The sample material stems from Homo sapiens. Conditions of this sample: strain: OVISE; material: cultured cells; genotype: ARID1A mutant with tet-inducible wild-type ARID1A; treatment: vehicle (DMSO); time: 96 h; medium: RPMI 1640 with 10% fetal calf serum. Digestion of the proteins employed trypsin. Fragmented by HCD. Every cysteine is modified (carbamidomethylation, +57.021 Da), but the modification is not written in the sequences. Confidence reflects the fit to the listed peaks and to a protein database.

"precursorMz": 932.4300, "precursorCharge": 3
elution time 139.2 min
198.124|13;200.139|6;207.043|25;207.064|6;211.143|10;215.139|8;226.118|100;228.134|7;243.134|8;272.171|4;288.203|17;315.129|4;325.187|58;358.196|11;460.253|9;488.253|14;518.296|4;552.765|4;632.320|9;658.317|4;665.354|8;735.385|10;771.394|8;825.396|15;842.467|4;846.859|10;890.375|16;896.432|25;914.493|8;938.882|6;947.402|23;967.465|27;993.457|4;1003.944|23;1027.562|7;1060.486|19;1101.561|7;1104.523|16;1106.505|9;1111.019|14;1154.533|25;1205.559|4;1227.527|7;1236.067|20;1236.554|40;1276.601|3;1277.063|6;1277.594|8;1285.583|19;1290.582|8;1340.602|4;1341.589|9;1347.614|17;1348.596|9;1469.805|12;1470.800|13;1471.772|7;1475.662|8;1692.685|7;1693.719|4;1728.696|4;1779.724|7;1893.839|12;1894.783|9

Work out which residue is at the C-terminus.
R, that is, arginine.

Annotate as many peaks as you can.
y2 +LR 288.203, y4 +TE 518.296, y5 +F 665.354, y6 +C 825.396, y7 +A 896.432, y8 +A 967.465, y9 +H 1104.523, y9++ 552.765, y11 +GE 1290.582, y12 +G 1347.614, y13 +Q 1475.662, y15++ +GC 846.859, y16 +S 1779.724, y16++ 890.375, y17++ +N 947.402, y18++ +L 1003.944, y19++ +L 1060.486, y20++ +T 1111.019, y21++ +S 1154.533, y22++ +Y 1236.067, y23++ +V 1285.583, b2 +PQ 226.118, b3 +V 325.187, b4 +Y 488.253, y17-NH3++ 938.882, y22-NH3++ 1227.527, y23-H2O++ 1276.601, y23-NH3++ 1277.063, y24-H2O++ 1340.602, b6-H2O 658.317, b7-H2O 771.394, a2 198.124, a4 460.253, int. QV-CO 200.139, int. TL 215.139, int. QV 228.134, int. EL 243.134

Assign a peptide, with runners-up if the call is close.
PQVYSTLLNSGCQGGEHAACFTELR - 99%